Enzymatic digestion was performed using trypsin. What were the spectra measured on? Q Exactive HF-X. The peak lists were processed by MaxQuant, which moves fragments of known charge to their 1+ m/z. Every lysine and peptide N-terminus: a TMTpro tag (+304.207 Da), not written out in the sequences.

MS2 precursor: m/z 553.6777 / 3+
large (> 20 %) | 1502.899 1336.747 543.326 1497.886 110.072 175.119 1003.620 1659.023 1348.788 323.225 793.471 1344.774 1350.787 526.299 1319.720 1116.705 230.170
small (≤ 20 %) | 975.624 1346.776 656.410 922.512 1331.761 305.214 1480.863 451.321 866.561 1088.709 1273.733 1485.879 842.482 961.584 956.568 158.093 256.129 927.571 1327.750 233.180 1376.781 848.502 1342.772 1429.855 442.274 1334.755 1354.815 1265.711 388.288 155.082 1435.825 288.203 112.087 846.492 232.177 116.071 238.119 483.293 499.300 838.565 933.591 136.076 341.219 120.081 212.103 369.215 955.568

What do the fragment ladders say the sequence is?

For precursor m/z 553.6777 and charge 3+: neutral mass 1658.011 Da.

The y ions, taken from the C-terminus, build up from water plus a proton (19.018):
y1 175.119: +156.101 = R
y2 288.203: +113.084 = L/I
y? 543.326: +255.123 = residues not identified by this step
y? 656.410: +113.084 = L/I
y? 793.471: +137.061 = H
y? 922.512: +129.041 = E
Last y ion to MH+: 736.51 = K(+304.21) with the terminal +304.21

Take a proton (1.007) as the start and read the b series from the N-terminus:
b2 866.561: +865.554 = possibly E + K(+304.21), after taking off the terminal +304.21 (order not shown)
b3 1003.620: +137.059 = H
b4 1116.705: +113.085 = L/I

Putting the steps together: KEHL{255.123}LR. This is not a full sequence. L stands for leucine or isoleucine, which have the same mass.

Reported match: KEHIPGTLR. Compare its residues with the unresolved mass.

255.123 = PGT (calculated 255.122)
Total: 1658.012 Da calculated, 1658.011 Da from the precursor.

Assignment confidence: secure
Explained peaks: 110.072 [immonium H], 112.087 [immonium R-NH3], 158.093 [y1-NH3], 175.119 [y1], 238.119 [internal PGT-H2O], 256.129 [internal PGT], 288.203 [y2], 305.214 [cleaved tag], 369.215 [internal IPGT], 526.299 [y5-NH3], 543.326 [y5], 656.410 [y6], 793.471 [y7], 838.565 [a2], 866.561 [b2], 922.512 [y8], 975.624 [a3], 1003.620 [b3], 1088.709 [a4], 1116.705 [b4], 1659.023 [p]